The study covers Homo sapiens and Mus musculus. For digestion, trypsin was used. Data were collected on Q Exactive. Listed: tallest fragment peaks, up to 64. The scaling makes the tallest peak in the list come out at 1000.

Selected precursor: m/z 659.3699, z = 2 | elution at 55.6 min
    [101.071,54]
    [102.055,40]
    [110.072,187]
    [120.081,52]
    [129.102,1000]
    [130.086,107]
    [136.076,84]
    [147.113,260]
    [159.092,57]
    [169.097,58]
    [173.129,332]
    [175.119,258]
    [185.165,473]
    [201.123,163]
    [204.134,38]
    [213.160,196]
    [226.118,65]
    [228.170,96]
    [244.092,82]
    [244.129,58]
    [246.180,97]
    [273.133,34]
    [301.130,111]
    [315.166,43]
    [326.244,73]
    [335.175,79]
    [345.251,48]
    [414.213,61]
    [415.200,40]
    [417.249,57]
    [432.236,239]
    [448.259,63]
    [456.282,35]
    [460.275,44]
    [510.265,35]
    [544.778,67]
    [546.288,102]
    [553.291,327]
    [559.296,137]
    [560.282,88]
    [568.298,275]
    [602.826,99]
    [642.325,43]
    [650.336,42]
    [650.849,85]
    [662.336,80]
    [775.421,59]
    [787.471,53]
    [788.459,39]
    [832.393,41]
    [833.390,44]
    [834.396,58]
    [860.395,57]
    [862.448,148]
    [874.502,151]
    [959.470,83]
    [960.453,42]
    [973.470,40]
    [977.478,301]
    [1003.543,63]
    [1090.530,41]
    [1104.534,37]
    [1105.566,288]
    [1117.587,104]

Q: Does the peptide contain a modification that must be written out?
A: The answer is no.

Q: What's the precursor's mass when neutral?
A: 1316.725 Da, found by subtracting 1.00728 from the m/z and multiplying the difference by 2.

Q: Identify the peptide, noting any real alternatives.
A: IVKDSLSDDVVK, very strong

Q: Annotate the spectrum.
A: 129.102 (y1-18), 130.086 (y1-17), 147.113 (y1), 185.165 (a2), 213.160 (b2), 228.170 (y2-18), 246.180 (y2), 345.251 (y3), 456.282 (b4), 460.275 (y4), 544.778 (y10-17(2+)), 553.291 (y10(2+)), 602.826 (y11(2+)), 650.849 (p-17(2+)), 662.336 (y6), 775.421 (y7), 862.448 (y8), 959.470 (y9-18), 960.453 (y9-17), 977.478 (y9), 1105.566 (y10)

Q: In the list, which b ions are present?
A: b2 and b4.

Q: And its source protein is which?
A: Hydroxysteroid dehydrogenase-like protein 2 (HSDL2, Q6YN16, Homo sapiens), residues 316 to 327.

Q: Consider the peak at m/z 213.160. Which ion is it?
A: mz=213.160; ion=b2; description=the first 2 residues (IV), charge 1+

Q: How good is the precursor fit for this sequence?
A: Calc. m/z 659.3666, error +4.9 ppm.